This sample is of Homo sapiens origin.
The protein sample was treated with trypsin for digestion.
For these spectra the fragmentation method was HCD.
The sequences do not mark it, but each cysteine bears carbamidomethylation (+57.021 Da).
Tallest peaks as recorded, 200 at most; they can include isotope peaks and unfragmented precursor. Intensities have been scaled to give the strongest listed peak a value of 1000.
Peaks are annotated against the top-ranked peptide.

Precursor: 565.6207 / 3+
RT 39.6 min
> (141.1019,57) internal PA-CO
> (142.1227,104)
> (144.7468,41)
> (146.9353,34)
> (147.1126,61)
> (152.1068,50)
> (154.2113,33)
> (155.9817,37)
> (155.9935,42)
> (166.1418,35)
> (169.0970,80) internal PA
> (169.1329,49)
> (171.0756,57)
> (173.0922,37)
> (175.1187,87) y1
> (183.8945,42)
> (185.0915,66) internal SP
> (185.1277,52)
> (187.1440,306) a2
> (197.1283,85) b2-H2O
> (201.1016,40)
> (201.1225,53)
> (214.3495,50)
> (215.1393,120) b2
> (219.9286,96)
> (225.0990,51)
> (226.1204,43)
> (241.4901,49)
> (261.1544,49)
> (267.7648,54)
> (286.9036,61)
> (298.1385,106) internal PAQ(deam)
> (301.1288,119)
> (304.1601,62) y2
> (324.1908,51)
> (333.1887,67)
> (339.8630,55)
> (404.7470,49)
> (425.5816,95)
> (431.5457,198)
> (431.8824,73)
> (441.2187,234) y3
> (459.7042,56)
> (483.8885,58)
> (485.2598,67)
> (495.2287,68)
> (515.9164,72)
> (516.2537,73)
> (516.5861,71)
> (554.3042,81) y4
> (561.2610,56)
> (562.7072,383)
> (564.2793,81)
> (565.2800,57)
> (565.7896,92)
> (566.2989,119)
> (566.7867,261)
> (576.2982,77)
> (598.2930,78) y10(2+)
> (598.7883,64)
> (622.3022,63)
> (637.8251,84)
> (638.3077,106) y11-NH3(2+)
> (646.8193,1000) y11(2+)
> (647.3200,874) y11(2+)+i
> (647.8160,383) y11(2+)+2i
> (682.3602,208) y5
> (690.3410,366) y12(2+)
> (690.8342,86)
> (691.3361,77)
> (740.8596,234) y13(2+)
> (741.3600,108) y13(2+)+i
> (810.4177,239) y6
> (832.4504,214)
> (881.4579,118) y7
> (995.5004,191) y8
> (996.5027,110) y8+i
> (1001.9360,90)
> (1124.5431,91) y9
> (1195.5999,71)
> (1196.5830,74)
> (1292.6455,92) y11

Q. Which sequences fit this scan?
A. LTTSPAQ(deam)NAQQLHER - very strong, 98%